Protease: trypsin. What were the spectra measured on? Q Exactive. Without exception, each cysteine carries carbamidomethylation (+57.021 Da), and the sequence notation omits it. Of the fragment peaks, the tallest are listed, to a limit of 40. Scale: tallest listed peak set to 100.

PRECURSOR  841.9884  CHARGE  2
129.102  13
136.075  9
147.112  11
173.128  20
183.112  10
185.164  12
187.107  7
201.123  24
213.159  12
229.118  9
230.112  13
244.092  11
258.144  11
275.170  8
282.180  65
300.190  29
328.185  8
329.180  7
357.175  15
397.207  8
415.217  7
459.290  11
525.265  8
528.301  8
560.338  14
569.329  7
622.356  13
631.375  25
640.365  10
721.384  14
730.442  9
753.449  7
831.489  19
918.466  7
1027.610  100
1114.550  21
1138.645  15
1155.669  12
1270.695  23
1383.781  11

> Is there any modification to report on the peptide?
Negative.

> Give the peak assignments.
147.112  y1 +K
275.170  y2 +Q
459.290  y4 +AI
560.338  y5 +T
631.375  y6 +A
730.442  y7 +V
831.489  y8 +T
1027.610  y10 +PV
1155.669  y11 +Q
1270.695  y12 +D
1383.781  y13 +L
201.123  b2 +LS
300.190  b3 +V
528.301  b5 +LD
129.102  y1-H2O
258.144  y2-NH3
1138.645  y11-NH3
569.329  y11-H2O²⁺
183.112  b2-H2O
282.180  b3-H2O
173.128  a2
185.164  internal VL-CO
187.107  internal SV
213.159  internal VL
229.118  internal LD
244.092  internal DQ
328.185  internal VLD
357.175  internal LDQ
415.217  internal SVLD

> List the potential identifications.
LSVLDQPVTVATAIQK - firm

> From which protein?
NIF3-like protein 1 (nif3l1, A0A671YGQ0), residues 301 to 316.